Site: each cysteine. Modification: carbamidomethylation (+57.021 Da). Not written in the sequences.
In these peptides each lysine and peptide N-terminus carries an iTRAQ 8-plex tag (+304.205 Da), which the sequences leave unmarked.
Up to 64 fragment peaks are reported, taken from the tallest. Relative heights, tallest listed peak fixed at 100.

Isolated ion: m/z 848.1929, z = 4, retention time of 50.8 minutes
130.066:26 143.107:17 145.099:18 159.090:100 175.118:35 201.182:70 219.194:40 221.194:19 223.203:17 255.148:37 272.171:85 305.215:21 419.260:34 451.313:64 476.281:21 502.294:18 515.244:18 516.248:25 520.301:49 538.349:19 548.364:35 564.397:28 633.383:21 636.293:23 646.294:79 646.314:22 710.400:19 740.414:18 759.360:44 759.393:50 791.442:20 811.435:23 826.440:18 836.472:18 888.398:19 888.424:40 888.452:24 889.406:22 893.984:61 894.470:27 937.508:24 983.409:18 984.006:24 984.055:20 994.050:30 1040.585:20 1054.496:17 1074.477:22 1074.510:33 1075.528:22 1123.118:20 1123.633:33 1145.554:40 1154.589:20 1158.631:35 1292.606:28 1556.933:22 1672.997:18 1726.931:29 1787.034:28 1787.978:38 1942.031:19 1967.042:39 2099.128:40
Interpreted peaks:
imm(W): 159.090
y1: 175.118
y2-NH3: 255.148
y2: 272.171
b1: 419.260
b2-H2O: 502.294
b2: 520.301
b3: 633.383
y5: 646.294
y6: 759.393
b5: 791.442
b10++: 836.472
y7: 888.424
b11++: 893.984
b13-H2O++: 984.055
b14-H2O++: 1040.585
y8: 1074.510
b15++: 1123.118
y9: 1145.554
b16++: 1158.631
y10: 1292.606
b9: 1556.933
b13-H2O: 1967.042
Peptide call: NTITGVAYKDDPTIFAWELMNEPR
Match probability: 99%
Elemental formula: C139[13C]14H237N37[15N]2O45S; Theoretical neutral mass: 3388.7587 Da; Precursor mass error: -4.8 ppm; Matched intensity: 46%; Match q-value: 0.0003

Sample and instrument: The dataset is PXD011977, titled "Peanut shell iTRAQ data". The sample analysed here came from Arachis hypogaea. Conditions of this sample: run type: fraction series; material: shell; extract: high-pH reversed-phase peptide fraction; itraq channels: mixed treatment conditions. Proteins were cut into peptides with trypsin. Tandem mass spectra were obtained on TripleTOF 5600.